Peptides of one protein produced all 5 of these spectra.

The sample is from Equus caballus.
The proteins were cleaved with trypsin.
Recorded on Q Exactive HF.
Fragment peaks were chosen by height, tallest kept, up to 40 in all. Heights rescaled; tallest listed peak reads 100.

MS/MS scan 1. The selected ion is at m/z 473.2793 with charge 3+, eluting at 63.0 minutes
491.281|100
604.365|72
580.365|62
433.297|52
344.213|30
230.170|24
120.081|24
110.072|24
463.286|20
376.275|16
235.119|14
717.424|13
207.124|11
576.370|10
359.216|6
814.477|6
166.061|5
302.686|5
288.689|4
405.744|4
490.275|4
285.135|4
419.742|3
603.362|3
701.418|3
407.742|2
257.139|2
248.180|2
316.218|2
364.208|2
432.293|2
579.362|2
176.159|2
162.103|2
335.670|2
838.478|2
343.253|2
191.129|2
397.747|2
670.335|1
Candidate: (tmt)-NFLPHFGK(tmt)
P(correct): 0.99
Explained peaks: 376.275: y(1), 433.297: y(2), 580.365: y(3), 717.424: y(4), 359.216: y(4) 2+, 814.477: y(5), 407.742: y(5) 2+, 344.213: b(1), 491.281: b(2), 604.365: b(3), 701.418: b(4), 838.478: b(5), 419.742: b(5) 2+, 316.218: a(1), 463.286: a(2), 576.370: a(3), 207.124: int. PH-CO, 235.119: int. PH, 257.139: int. HF-CO, 285.135: int. HF, 110.072: Imm-H, 120.081: Imm-F, 230.170: intact tag

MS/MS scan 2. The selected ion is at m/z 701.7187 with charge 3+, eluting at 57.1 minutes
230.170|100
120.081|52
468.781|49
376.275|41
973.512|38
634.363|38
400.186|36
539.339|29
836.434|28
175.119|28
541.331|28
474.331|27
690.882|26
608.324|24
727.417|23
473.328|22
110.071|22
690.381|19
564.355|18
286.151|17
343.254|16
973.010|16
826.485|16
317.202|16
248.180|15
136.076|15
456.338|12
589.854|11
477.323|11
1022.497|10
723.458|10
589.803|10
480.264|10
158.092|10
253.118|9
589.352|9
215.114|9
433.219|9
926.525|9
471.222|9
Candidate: (tmt)-SYQIDADRVVYSTK(tmt)
P(correct): 0.99
Explained peaks: 376.275: y(1), 477.323: y(2), 564.355: y(3), 727.417: y(4), 826.485: y(5), 541.331: y(7) 2+, 634.363: y(9) 2+, 317.202: b(1), 480.264: b(2), 608.324: b(3), 836.434: b(5), 1022.497: b(7), 589.803: b(8) 2+, 136.076: Imm-Y, 230.170: intact tag

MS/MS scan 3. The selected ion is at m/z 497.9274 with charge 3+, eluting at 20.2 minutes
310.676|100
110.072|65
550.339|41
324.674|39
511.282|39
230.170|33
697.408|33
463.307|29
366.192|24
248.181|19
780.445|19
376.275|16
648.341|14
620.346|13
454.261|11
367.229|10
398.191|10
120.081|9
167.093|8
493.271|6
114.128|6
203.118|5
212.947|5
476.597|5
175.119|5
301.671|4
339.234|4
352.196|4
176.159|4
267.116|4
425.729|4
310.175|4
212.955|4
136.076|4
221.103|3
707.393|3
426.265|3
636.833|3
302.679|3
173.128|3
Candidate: (tmt)-HSGHM(ox)FSSK(tmt)
P(correct): 0.99
Explained peaks: 376.275: y(1), 463.307: y(2), 550.339: y(3), 697.408: y(4), 367.229: b(1), 454.261: b(2), 511.282: b(3), 648.341: b(4), 324.674: b(4) 2+, 398.191: b(5) 2+, 780.445: y(5)-CH4SO, 493.271: b(3)-H2O, 339.234: a(1), 426.265: a(2), 620.346: a(4), 476.597: p-CH4SO 3+, 110.072: Imm-H, 120.081: Imm-F, 230.170: intact tag

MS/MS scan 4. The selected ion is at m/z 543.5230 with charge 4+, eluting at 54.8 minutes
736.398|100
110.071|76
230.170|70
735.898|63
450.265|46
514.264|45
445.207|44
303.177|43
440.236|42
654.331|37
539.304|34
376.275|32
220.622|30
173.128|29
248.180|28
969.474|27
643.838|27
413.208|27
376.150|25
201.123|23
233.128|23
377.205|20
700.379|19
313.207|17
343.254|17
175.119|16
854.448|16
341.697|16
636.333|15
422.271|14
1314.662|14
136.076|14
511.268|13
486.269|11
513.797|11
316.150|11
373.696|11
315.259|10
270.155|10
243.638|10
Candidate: (tmt)-M(ox)HPYDLTVDSLDVHAGR
P(correct): 0.99
Explained peaks: 175.119: y(1), 303.177: y(3), 440.236: y(4), 220.622: y(4) 2+, 539.304: y(5), 270.155: y(5) 2+, 654.331: y(6), 854.448: y(8), 969.474: y(9), 377.205: b(1), 514.264: b(2), 445.207: b(5) 2+, 450.265: b(2)-CH4SO, 486.269: a(2), 173.128: int. TV-CO, 201.123: int. TV, 316.150: int. TVD, 376.150: int. PYD, 110.071: Imm-H, 136.076: Imm-Y, 230.170: intact tag

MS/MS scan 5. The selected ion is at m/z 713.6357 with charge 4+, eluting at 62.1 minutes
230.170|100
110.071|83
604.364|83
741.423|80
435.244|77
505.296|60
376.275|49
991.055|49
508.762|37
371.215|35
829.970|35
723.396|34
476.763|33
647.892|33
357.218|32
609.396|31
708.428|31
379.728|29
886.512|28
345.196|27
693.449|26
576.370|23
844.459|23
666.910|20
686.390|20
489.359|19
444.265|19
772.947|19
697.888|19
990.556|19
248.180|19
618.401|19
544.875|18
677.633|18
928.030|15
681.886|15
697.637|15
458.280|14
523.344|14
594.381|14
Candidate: (tmt)-FQVHQM(ox)LNEM(ox)DELK(tmt)ELK(tmt)
P(correct): 0.99
Explained peaks: 376.275: y(1), 489.359: y(2), 618.401: y(3), 544.875: y(5) 2+, 609.396: y(6) 2+, 666.910: y(7) 2+, 505.296: b(2), 604.364: b(3), 741.423: b(4), 371.215: b(4) 2+, 435.244: b(5) 2+, 508.762: b(6) 2+, 576.370: a(3), 697.637: p-CH4SO 4+, 110.071: Imm-H, 230.170: intact tag, 697.888: p-CH4SO 4+ M+1

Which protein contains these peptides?
AMP deaminase (AMPD1, A0A9L0TJD4).

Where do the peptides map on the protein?
FQVHQMLNEMDELKELK (271-287), SYQIDADRVVYSTK (322-335), MHPYDLTVDSLDVHAGR (350-366), NFLPHFGK (470-477), HSGHMFSSK (518-526).

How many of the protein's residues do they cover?
Sequence coverage is 9% (65 of 747 residues).